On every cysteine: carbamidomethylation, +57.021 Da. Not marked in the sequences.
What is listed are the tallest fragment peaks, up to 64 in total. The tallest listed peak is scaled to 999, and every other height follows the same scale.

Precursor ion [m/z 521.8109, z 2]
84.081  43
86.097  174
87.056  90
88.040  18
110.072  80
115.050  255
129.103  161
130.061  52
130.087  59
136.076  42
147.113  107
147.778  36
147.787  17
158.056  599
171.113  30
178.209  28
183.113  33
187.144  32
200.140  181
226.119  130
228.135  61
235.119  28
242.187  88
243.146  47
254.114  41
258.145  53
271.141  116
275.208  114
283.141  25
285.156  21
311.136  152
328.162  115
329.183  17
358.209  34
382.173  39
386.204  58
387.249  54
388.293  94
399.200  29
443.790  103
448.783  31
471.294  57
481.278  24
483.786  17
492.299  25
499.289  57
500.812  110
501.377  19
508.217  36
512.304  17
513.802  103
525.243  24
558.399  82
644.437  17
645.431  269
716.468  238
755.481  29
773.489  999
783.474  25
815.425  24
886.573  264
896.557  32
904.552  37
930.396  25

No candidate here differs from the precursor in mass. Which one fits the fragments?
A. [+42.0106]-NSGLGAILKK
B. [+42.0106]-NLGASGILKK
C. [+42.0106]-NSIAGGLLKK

Pick B, [+42.0106]-NLGASGILKK. Count the b and y ions that match: 6 for A, 11 for B and 7 for C.

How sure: fairly high
Annotation: 84.081 = immonium K-NH3; 86.097 = immonium L/I; 87.056 = immonium N; 129.103 = y1-H2O; 130.087 = y1-NH3; 147.113 = y1; 171.113 = int(LG); 242.187 = int(LK); 258.145 = int(SGI); 275.208 = y2; 329.183 = int(LGAS); 387.249 = y8 2+; 388.293 = y3; 443.790 = y9 2+; 501.377 = y4; 558.399 = y5; 645.431 = y6; 716.468 = y7; 755.481 = y8-H2O; 773.489 = y8; 886.573 = y9